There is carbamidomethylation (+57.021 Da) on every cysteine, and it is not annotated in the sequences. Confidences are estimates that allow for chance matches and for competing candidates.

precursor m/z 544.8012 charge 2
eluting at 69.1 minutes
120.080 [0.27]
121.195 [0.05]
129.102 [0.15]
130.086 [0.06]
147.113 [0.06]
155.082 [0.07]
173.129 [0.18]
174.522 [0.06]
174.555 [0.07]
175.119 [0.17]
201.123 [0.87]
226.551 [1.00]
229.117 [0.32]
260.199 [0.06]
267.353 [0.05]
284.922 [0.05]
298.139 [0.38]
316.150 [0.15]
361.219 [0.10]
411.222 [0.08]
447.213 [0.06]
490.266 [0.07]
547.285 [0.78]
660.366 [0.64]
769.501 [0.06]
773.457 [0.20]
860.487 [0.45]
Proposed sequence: DLSLLGESVR, probability 0.99
Elemental formula: C46H81N13O17
Observed mass: 1087.588 Da
Residues the ladder does not order: D1-L2, S8-V9
Peak labels: 175.119 = y1; 361.219 = y3; 490.266 = y4; 547.285 = y5; 660.366 = y6; 773.457 = y7; 860.487 = y8; 229.117 = b2; 316.150 = b3; 298.139 = b3-H2O; 411.222 = b4-H2O; 201.123 = a2

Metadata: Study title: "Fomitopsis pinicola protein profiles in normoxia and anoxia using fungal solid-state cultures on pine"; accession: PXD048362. Source species: Fomitopsis pinicola. Enzyme used for proteolysis: trypsin. Mass spectrometer: Orbitrap Exploris 480.